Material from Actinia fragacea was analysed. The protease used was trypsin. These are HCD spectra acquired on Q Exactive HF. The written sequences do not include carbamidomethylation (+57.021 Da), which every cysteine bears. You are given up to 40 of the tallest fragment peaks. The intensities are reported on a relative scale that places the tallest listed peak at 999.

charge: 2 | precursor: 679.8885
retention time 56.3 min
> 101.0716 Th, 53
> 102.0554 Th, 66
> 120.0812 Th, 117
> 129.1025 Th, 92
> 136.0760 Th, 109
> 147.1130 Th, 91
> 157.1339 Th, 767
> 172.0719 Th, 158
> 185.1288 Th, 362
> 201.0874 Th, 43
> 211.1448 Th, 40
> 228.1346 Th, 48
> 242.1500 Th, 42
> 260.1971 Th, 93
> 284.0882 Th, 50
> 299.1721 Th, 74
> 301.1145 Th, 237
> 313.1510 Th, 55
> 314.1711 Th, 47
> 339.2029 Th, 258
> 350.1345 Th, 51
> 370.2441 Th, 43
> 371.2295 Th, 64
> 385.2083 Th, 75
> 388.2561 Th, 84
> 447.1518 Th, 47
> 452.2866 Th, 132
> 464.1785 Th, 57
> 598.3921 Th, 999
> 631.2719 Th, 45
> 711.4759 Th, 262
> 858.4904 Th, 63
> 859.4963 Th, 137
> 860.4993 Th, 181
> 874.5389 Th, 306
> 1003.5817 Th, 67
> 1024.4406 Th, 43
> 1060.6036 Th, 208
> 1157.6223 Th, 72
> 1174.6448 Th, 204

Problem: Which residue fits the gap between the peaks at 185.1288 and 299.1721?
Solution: The distance between the peaks is 114.0433, which fits the residue mass of asparagine (N), 114.0429.

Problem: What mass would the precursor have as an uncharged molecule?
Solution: Multiplying (m/z − 1.00728) by 2 gives a neutral mass of 1357.762 Da.

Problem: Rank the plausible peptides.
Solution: AINGEYLPLQLK (0.99)

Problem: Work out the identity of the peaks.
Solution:
147.11 → y1 +K
260.20 → y2 +L
388.26 → y3 +Q
598.39 → y5 +PL
711.48 → y6 +L
874.54 → y7 +Y
1003.58 → y8 +E
1060.60 → y9 +G
1174.64 → y10 +N
185.13 → b2 +AI
299.17 → b3 +N
129.10 → y1-H2O
370.24 → y3-H2O
371.23 → y3-NH3
1157.62 → y10-NH3
631.27 → b6-NH3
157.13 → a2
172.07 → int(NG)
211.14 → int(LP)
228.13 → int(IN)
242.15 → int(LQ)
301.11 → int(NGE)
339.20 → int(PLQ)
350.13 → int(GEY)
452.29 → int(LPLQ)
464.18 → int(NGEY)
101.07 → imm(Q)
102.06 → imm(E)
136.08 → imm(Y)

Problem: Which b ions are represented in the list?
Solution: b2 and b3.

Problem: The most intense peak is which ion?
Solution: The signal at m/z 598.3921 is annotated y5: the last 5 residues (PLQLK), charge 1+.

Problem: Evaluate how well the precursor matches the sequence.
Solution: Taking 679.8876 as the calculated m/z, the error equals +1.4 ppm.